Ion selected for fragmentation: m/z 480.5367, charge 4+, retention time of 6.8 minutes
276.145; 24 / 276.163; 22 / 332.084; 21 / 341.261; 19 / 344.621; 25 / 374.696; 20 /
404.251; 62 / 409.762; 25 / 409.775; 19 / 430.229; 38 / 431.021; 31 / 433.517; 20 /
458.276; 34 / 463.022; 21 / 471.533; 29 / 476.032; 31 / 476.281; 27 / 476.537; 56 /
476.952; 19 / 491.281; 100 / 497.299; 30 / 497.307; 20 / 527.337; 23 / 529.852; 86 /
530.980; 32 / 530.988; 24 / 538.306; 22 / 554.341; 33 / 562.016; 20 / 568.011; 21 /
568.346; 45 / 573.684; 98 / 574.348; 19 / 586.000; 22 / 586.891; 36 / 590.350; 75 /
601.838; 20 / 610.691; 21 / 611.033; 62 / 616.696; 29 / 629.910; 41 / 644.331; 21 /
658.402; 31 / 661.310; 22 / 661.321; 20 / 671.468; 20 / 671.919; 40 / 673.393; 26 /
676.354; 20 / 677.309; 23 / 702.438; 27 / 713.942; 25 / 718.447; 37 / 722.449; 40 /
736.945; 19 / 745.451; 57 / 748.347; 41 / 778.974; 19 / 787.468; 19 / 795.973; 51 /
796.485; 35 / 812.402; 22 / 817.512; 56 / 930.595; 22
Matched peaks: {"404.251": "y3 +KKE", "491.281": "y4 +S", "590.350": "y5 +V", "718.447": "y6 +K", "817.512": "y7 +V", "930.595": "y8 +I", "529.852": "y9++ +K", "629.910": "y11++ +SI", "745.451": "y14++ +SGS", "497.307": "y14+++", "795.973": "y15++ +T", "530.988": "y15+++", "573.684": "y16+++ +K", "616.696": "y17+++ +E", "430.229": "b4", "661.310": "b7 +SGS", "748.347": "b8 +S", "476.952": "b14+++", "736.945": "y14-NH3++", "787.468": "y15-NH3++", "476.032": "prec-H2O++++", "476.281": "prec-NH3++++"}
Hits: {"AEKTSGSSIKIVKVSKKE": "99%"}
Modified residues: none
Precursor mass error: +4.1 ppm
Share of listed intensity explained: 46%
Backbone bonds with an ion: 13 of 17
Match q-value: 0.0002
Source protein: ATP synthase F(1) complex subunit epsilon, mitochondrial (Atp5f1e, P56382)
Position in protein: 35-52
Precursor neutral mass: 1918.118 Da
Residues whose order the peaks leave open: S5-S7, K16-E18

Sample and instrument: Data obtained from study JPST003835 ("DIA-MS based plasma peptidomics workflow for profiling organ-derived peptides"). The sample analysed here came from Mus musculus. Protease digestion: not performed. Spectra were acquired on timsTOF HT.